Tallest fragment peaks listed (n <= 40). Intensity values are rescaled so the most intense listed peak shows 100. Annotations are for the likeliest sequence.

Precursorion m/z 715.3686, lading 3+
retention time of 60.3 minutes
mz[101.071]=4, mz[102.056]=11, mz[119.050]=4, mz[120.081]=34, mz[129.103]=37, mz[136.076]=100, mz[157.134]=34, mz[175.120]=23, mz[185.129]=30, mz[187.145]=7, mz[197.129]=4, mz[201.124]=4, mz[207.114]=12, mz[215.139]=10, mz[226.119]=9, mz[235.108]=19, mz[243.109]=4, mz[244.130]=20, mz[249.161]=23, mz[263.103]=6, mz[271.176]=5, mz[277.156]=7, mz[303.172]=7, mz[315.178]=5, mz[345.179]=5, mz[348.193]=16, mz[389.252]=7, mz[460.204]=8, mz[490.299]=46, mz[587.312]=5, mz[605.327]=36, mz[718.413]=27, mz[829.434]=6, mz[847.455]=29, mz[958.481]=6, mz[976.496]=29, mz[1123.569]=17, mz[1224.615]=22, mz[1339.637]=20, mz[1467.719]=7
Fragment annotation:
  102.06 imm. E
  120.08 imm. F
  136.08 imm. Y
  157.13 a2
  175.12 y1
  185.13 b2
  187.15 internal-LT-CO
  197.13 internal-LT-H2O
  207.11 internal-AY-CO
  215.14 internal-LT
  235.11 internal-AY
  244.13 internal-DK
  249.16 internal-YL-CO
  271.18 y2-NH3
  277.16 internal-YL
  345.18 internal-TDK
  348.19 b3
  389.25 y3
  460.20 internal-TDKD
  490.30 y4
  587.31 y5-H2O
  605.33 y5
  718.41 y6
  847.46 y7
  958.48 y8-H2O
  976.50 y8
  1123.57 y9
  1224.62 y10
  1339.64 y11
Candidate: IAYLTDKDTFEELDTTLR (near certain, 99%)
Formula: C95H150N22O34 | Monoisotopic mass: 2143.0685 Da | Bond coverage: 12 of 17 | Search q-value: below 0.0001 | Protein match: Acetyl-coenzyme A carboxylase carboxyl transferase subunit beta (accD, A0AA87TFP8)

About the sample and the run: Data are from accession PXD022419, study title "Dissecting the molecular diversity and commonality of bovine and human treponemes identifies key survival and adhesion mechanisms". For digestion, trypsin was used. The experiment used Q Exactive as its mass spectrometer.